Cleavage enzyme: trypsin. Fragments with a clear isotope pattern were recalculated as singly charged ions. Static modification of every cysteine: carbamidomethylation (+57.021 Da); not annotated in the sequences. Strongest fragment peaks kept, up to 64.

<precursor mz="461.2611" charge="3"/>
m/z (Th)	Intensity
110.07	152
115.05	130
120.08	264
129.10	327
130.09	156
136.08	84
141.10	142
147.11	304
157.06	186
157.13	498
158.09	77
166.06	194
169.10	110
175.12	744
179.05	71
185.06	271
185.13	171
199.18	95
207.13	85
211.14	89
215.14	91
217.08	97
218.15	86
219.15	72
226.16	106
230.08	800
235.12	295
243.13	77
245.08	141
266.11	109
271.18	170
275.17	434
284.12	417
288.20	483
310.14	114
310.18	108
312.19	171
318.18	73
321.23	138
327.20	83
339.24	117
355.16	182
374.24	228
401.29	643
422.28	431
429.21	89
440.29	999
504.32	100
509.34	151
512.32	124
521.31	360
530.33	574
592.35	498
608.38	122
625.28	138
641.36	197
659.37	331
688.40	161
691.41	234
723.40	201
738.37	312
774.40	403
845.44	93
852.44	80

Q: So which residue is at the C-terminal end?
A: R = arginine.

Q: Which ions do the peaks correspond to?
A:
175.12: y1 +R
288.20: y2 +L
401.29: y3 +L
530.33: y4 +E
659.37: y5 +E
774.40: y6 +D
845.44: y7 +A
226.16: b2 +KP
339.24: b3 +L
440.29: b4 +T
608.38: b6 +PA
723.40: b7 +D
852.44: b8 +E
158.09: y1-17
271.18: y2-17
512.32: y4-18
641.36: y5-18
321.23: b3-18
422.28: b4-18
141.10: int. PA-28
169.10: int. PA
211.14: int. PL
215.14: int. LT
217.08: int. DE-28
243.13: int. EL
245.08: int. DE
284.12: int. PAD
312.19: int. PLT

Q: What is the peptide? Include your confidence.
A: KPLTPADEELLR
Conf.: near certain

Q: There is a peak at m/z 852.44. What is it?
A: At m/z 852.44 the ion is b8, which denotes the first 8 residues (KPLTPADE), charge 1+.

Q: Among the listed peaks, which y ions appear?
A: y1, y2, y3, y4, y5, y6 and y7.